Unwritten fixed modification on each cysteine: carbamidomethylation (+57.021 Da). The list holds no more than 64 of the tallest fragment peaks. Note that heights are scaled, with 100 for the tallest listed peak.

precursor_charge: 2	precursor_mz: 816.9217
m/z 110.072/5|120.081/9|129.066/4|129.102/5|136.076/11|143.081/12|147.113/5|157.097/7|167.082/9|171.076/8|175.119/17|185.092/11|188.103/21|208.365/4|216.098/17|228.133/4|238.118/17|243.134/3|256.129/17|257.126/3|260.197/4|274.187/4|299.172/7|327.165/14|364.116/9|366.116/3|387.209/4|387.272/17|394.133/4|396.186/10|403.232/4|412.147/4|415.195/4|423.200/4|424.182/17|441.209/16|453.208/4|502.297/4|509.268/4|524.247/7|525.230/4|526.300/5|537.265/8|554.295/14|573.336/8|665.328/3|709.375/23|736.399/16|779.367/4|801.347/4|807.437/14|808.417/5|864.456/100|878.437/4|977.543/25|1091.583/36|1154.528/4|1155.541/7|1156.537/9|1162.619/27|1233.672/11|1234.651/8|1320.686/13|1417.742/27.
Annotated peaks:
175.119,y1+
274.187,y2+
387.272,y3+
502.297,y4+
573.336,y5+
736.399,y6+
807.437,y7+
864.456,y8+
977.543,y9+
1091.583,y10+
1162.619,y11+
1320.686,y13+
1417.742,y14+
709.375,y14++
216.098,b2+
453.208,b5-H2O+
524.247,b6-H2O+
525.230,b6-NH3+
188.103,a2+
129.066,int. GA
143.081,int. AA
157.097,int. PS-CO
167.082,int. PS-H2O
185.092,int. PS
228.133,int. NI
238.118,int. PSA-H2O
256.129,int. PSA
257.126,int. AAN
299.172,int. ANI
327.165,int. PSAA
441.209,int. PSAAN
554.295,int. PSAANI
136.076,immonium Y
Likeliest peptide: NTPSAANIGAYADIVR - confident
PTMs: none | Elemental formula: C70H113N21O24 | Calculated monoisotopic mass: 1631.8267 Da | Intensity explained: 74% | Bond coverage: 13 of 15 | Residues the ladder does not order: N1-T2, S4-A5

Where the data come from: The proteins were cleaved with trypsin. The peptide ions were fragmented by HCD; the mass spectrometer was Q Exactive.